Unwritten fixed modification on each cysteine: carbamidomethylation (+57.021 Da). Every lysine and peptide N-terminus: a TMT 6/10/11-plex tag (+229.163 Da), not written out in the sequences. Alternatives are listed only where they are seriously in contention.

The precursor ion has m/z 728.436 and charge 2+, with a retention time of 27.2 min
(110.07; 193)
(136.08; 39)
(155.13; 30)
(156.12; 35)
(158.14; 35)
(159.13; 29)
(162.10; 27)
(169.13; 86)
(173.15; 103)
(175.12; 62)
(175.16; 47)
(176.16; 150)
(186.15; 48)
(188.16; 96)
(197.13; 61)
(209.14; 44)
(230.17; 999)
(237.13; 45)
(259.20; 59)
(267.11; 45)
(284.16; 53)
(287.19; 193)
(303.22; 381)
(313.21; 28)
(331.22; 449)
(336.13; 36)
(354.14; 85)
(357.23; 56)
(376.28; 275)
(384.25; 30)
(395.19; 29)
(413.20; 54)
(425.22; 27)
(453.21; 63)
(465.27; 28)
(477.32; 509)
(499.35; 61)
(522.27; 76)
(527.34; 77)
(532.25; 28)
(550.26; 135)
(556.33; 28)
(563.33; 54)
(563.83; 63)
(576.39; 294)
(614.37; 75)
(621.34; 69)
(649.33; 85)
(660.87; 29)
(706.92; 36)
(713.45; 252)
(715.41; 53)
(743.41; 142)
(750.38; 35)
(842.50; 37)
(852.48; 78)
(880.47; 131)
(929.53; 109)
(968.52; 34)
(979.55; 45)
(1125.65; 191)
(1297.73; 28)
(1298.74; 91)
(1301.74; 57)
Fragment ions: {"imm. H": 110.07, "PV-CO internal": 169.13, "PV internal": 197.13, "HV-CO internal": 209.14, "whole tag": 230.17, "HV internal": 237.13, "EH internal": 267.11, "PVS internal": 284.16, "a1": 303.22, "b1": 331.22, "SEH-H2O internal": 336.13, "SEH internal": 354.14, "y4^2": 357.23, "y1": 376.28, "PVSE internal": 413.20, "VSEH internal": 453.21, "y6^2": 465.27, "y2": 477.32, "a3": 499.35, "b3": 527.34, "PVSEH internal": 550.26, "y8^2": 563.33, "y8^2 13C": 563.83, "y3": 576.39, "b4": 614.37, "PVSEHV internal": 649.33, "y4": 713.45, "b5": 743.41, "y5": 842.50, "a6": 852.48, "b6": 880.47, "y6": 929.53, "b7": 979.55, "y8": 1125.65}
Peptide: TPVSEHVTK [0.99]
Modified residues: only the fixed ones; Bond coverage: 7 of 8; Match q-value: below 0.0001; Protein match: Albumin (Alb, P07724); Residues: 491-499; Order not shown by the fragments: P2-V3

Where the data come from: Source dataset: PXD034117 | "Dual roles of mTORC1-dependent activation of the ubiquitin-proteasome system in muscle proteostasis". Sample source (organism): Mus musculus. Recorded for this sample: material: skeletal muscle. The proteins underwent trypsin digestion. Instrument | Q Exactive HF.